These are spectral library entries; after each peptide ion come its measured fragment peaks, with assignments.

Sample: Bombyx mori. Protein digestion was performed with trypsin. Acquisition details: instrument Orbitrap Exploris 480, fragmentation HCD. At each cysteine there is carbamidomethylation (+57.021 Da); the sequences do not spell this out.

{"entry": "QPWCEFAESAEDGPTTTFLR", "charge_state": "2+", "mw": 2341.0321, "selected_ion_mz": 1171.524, "peaks": [[175.119, 152, "y1"], [180.114, 37], [181.098, 38], [187.087, 22], [198.124, 33, "a2"], [199.072, 55], [204.113, 89], [208.109, 315, "b2-H2O"], [209.090, 37, "b2-NH3"], [209.115, 22], [219.149, 43], [226.119, 23, "b2"], [247.143, 19], [256.109, 37], [262.087, 16, "int CE-CO"], [284.138, 28, "int PW"], [288.204, 45, "y2"], [290.081, 118, "int CE"], [319.123, 52, "int WC-CO"], [347.120, 69, "int WC"], [367.178, 17], [385.151, 46], [394.187, 21, "b3-H2O"], [395.172, 279, "b3-NH3"], [412.199, 158, "b3"], [435.273, 66, "y3"], [437.149, 81, "int CEF"], [444.170, 22, "int PWC"], [459.131, 15], [464.193, 113], [476.160, 133, "int WCE"], [480.281, 17], [508.186, 23, "int CEFA"], [514.254, 26], [527.208, 76], [536.321, 83, "y4"], [554.219, 22, "b4-H2O"], [555.204, 115, "b4-NH3"], [565.244, 15], [573.213, 23, "int PWCE"], [577.215, 16], [593.237, 204], [623.228, 57, "int WCEF"], [637.232, 16], [637.369, 49, "y5"], [655.267, 16], [656.254, 24], [666.234, 15], [683.260, 39, "b5-H2O"], [684.247, 201, "b5-NH3"], [690.428, 37], [694.265, 16], [700.368, 40], [720.281, 19, "int PWCEF"], [785.321, 18], [803.319, 31], [813.300, 23], [830.320, 24], [831.316, 128, "b6-NH3"], [833.305, 16], [835.471, 79, "y7"], [848.464, 19], [875.472, 16, "y8-NH3"], [892.492, 746, "y8"], [901.373, 22, "b7-H2O"], [902.355, 60, "b7-NH3"], [1007.519, 156, "y9"], [1030.411, 35, "b8-H2O"], [1110.547, 23], [1117.491, 16], [1118.543, 26, "y10-H2O"], [1119.573, 19], [1136.561, 167, "y10"], [1140.521, 35], [1141.009, 25], [1143.602, 28], [1153.523, 44], [1162.522, 601, "precursor-H2O(2+)"], [1163.025, 1000, "precursor-NH3(2+)"], [1163.994, 64], [1188.494, 15], [1189.548, 16], [1207.602, 183, "y11"], [1276.630, 35, "y12-H2O"], [1294.632, 406, "y12"], [1317.526, 20, "b11-H2O"], [1366.729, 16], [1405.669, 65, "y13-H2O"], [1423.676, 274, "y13"], [1432.551, 122, "b12-H2O"], [1476.695, 30, "y14-H2O"], [1494.713, 329, "y14"], [1623.761, 20, "y15-H2O"], [1641.786, 210, "y15"], [1643.760, 68], [1752.819, 24, "y16-H2O"], [1753.799, 24, "y16-NH3"], [1770.828, 108, "y16"], [1930.853, 79, "y17"], [2116.935, 97, "y18"]]}
Reliability: 99%